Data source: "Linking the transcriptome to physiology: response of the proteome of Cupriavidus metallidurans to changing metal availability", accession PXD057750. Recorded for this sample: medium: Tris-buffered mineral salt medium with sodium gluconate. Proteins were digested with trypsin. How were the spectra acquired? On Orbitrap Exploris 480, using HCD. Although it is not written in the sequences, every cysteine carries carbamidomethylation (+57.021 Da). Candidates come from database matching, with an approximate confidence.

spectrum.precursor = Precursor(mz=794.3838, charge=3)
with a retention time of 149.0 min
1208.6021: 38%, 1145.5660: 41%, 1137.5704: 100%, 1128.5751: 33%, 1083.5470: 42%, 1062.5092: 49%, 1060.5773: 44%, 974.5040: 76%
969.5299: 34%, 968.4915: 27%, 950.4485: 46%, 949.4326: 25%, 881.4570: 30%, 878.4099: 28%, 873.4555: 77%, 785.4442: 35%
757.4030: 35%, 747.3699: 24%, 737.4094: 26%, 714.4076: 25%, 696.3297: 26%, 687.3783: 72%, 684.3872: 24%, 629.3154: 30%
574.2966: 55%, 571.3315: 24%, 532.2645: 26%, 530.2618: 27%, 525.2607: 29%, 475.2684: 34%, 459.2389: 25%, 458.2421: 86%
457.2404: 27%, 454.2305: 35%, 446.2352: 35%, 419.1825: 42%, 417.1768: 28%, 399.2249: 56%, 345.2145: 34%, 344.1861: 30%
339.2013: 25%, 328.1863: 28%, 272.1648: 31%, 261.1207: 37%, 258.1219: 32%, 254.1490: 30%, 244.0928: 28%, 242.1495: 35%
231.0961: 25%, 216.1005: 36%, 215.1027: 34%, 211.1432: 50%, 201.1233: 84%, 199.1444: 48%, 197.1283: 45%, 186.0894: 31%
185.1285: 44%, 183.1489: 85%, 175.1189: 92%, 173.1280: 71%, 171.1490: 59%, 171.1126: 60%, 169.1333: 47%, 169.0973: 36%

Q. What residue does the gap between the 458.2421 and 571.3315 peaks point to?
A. The peaks are 113.0894 apart, matching leucine or isoleucine (L/I) with residue mass 113.0841.

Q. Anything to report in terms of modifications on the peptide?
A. Nope.

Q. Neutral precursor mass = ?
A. M = (m/z − 1.00728) × 3 = 2380.130 Da.

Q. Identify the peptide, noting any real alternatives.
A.
1. TVAWIGDANNMAYTWIQAAER (very high, 99%)

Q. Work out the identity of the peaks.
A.
m/z 173.1280: a2
m/z 175.1189: y1
m/z 201.1233: b2
m/z 244.0928: internal GDA
m/z 254.1490: b3-H2O
m/z 272.1648: b3
m/z 446.2352: y4
m/z 458.2421: b4
m/z 571.3315: b5
m/z 574.2966: y5
m/z 687.3783: y6
m/z 873.4555: y7
m/z 974.5040: y8
m/z 1137.5704: y9
m/z 1208.6021: y10

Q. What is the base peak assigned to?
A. m/z 1137.5704 represents y9, namely the last 9 residues (YTWIQAAER), charge 1+.